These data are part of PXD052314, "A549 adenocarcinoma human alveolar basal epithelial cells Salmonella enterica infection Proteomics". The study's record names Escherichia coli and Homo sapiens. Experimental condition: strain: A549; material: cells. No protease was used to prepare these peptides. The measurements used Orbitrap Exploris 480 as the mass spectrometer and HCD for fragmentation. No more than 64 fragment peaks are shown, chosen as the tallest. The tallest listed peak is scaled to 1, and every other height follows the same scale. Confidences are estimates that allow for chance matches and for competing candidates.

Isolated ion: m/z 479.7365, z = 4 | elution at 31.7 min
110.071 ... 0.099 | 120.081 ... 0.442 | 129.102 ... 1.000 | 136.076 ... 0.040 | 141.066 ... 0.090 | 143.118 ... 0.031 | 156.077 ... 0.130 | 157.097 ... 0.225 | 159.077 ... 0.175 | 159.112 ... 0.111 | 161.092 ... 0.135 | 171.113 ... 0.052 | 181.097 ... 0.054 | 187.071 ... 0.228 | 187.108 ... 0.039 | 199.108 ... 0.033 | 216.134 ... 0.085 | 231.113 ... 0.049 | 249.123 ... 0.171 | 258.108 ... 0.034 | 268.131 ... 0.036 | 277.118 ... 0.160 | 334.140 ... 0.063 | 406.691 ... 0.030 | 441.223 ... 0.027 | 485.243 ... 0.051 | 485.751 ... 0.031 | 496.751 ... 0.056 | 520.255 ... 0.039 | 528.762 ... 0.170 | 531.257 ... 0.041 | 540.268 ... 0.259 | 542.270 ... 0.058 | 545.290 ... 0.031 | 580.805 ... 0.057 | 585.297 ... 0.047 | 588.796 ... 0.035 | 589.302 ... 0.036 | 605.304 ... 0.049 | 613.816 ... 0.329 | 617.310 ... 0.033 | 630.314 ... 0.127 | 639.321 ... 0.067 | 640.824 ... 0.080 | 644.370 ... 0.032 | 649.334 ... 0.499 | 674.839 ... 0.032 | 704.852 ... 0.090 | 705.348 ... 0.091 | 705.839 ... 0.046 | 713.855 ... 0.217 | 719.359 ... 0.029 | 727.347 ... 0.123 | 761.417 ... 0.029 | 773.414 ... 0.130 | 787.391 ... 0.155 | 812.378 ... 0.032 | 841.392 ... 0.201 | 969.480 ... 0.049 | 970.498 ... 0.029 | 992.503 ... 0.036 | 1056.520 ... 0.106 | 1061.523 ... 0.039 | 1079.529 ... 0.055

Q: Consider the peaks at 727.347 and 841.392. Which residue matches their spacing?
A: A difference of 114.045 is observed; it matches asparagine (N), residue mass 114.043.

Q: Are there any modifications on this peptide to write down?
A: None to report.

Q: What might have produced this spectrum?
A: GVGEFEAGISKNGQTREH 0.99

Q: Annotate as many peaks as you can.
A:
| m/z | ion |
|---|---|
| 129.10 | a2+ |
| 649.33 | y12++ |
| 120.08 | immonium F |
| 613.82 | y11++ |
| 187.07 | internal GE |
| 157.10 | b2+ |
| 713.86 | y13++ |
| 841.39 | y7+ |
| 159.08 | internal GE-CO |
| 249.12 | internal EF-CO |
| 528.76 | y9++ |
| 277.12 | internal EF |
| 787.39 | y14++ |
| 156.08 | y1+ |
| 727.35 | y6+ |
| 1056.52 | y9+ |
| 110.07 | immonium H |
| 705.35 | y13-NH3++ |
| 704.85 | y13-H2O++ |
| 216.13 | internal SK |
| 640.82 | y12-NH3++ |
| 334.14 | internal GEF |
| 542.27 | y4+ |
| 171.11 | internal GI |
| 485.24 | y8++ |
| 969.48 | y8+ |
| 605.30 | y11-NH3++ |
| 520.26 | y9-NH3++ |
| 258.11 | internal EAG |
| 143.12 | internal GI-CO |
| 441.22 | y3+ |

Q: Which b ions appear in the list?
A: b2.

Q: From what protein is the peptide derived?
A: Elongation factor 1-alpha 1 (EEF1A1, P68104, Homo sapiens), residues 119 to 136; the same sequence is also encoded elsewhere (other genes: 2).